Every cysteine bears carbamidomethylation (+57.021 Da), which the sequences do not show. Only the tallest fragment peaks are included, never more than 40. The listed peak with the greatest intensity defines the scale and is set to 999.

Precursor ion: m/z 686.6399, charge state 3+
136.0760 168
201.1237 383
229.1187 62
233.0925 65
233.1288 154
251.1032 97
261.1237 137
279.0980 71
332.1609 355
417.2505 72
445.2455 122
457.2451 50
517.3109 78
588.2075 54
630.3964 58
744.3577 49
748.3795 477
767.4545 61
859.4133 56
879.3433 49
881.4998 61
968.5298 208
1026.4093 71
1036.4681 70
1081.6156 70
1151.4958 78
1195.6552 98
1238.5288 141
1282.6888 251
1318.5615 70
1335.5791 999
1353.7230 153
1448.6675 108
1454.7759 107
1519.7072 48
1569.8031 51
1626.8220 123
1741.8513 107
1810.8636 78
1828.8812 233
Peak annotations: 136.0760 = imm Y, 233.1288 = int(PY-CO), 251.1032 = a2, 261.1237 = int(PY), 279.0980 = b2, 332.1609 = int(PYA), 445.2455 = int(PYAL), 457.2451 = y3, 588.2075 = int(PSDCQ), 748.3795 = y6, 859.4133 = y7-NH3, 1036.4681 = y8, 1151.4958 = y9, 1238.5288 = y10, 1318.5615 = y11-NH3, 1335.5791 = y11, 1448.6675 = y12, 1519.7072 = y13
Best hit: YDPYALPSDCQPGHFYK
Conf.: high
Also possible: none
Modifications: only the fixed ones
Error: -0.5 ppm
Bonds covered: 9 of 16

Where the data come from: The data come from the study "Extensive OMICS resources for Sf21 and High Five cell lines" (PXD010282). Species in the dataset: Spodoptera frugiperda and Trichoplusia ni. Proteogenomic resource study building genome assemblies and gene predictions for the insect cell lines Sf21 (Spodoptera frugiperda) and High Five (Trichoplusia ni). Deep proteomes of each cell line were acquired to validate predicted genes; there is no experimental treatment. The sample: strain: High Five; material: cells; extract: tryptic peptides, high pH reversed-phase prefractionated; method: MaxQuant Andromeda peak list, HCD FTMS. enzyme=trypsin. Note that fragments of known charge are reported as if singly charged.